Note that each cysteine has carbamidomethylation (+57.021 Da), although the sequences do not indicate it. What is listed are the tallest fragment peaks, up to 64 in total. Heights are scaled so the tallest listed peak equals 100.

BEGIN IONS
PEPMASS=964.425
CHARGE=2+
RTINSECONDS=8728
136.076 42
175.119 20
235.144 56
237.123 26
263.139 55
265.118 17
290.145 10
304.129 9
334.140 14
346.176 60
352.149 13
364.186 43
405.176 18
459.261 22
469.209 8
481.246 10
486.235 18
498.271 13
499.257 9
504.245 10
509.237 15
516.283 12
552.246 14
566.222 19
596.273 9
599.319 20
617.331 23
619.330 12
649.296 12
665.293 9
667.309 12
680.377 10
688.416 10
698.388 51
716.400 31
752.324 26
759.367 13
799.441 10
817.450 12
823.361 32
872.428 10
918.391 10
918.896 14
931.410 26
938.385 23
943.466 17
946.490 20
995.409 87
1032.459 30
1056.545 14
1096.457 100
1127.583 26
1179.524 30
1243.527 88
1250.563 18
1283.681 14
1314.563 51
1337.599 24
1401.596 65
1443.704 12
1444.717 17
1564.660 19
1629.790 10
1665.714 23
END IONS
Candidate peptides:
* YVTYSAFTGDASVM(+15.99)EDR - 99%
PTMs: oxidation on M14; Bonds covered: 14 of 16; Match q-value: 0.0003; Stretches of unproven order: Y1-V2, M14-E15
Assignments:
- y1+, 175.119
- y2+, 290.145
- y4+, 566.222
- y5+, 665.293
- y6+, 752.324
- y7+, 823.361
- y8+, 938.385
- y9+, 995.409
- y10+, 1096.457
- y11+, 1243.527
- y12+, 1314.563
- y13+, 1401.596
- y14+, 1564.660
- y15+, 1665.714
- b2+, 263.139
- b3+, 364.186
- y7-CH4SO+, 759.367
- y9-CH4SO+, 931.410
- y10-CH4SO+, 1032.459
- y11-CH4SO+, 1179.524
- y12-CH4SO+, 1250.563
- y13-CH4SO+, 1337.599
- b3-H2O+, 346.176
- b4-H2O+, 509.237
- b5-H2O+, 596.273
- b6-H2O+, 667.309
- a2+, 235.144
- internal TY-CO, 237.123
- internal TY, 265.118
- internal TYS-H2O, 334.140
- internal TYS, 352.149
- internal YSAF, 469.209
- imm Y, 136.076

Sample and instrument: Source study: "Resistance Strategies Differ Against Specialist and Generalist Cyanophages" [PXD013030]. Sample details: organism: Synechococcus; treatment: cyanophage infection. enzyme=trypsin. Measured on Q Exactive (HCD).